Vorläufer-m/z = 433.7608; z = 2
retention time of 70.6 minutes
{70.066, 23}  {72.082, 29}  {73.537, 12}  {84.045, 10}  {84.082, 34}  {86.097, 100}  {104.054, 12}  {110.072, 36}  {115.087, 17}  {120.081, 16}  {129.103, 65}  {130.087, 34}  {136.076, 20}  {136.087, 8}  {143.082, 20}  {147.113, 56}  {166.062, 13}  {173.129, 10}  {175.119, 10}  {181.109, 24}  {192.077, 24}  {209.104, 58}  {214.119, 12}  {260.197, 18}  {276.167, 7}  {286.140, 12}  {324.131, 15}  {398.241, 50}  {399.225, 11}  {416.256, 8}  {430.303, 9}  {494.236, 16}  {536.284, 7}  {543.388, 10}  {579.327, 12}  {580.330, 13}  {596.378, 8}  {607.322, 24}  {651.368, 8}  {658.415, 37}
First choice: AHDIGLLK - firm
PTMs: none | Chemical formula: C39H67N11O11 | Theoretical neutral mass: 865.5022 Da | Matched intensity: 69% | Backbone bonds with an ion: 7 of 7 | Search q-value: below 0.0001 | Measured neutral mass: 865.507 Da
Ions assigned:
84.08,imm(K-NH3)
86.10,imm(L/I)
110.07,imm(H)
129.10,y1-H2O
130.09,y1-NH3
147.11,y1
181.11,a2
209.10,b2
260.20,y2
286.14,int DIG
324.13,b3
398.24,y7²⁺
399.23,int DIGL
430.30,y4
494.24,b5
543.39,y5
579.33,a6
607.32,b6
658.42,y6

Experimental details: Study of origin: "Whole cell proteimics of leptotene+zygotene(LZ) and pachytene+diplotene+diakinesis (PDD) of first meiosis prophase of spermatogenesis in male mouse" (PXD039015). Sample source (organism): Mus musculus. Proteins were digested with trypsin. Run on Q Exactive Plus, fragmented with HCD.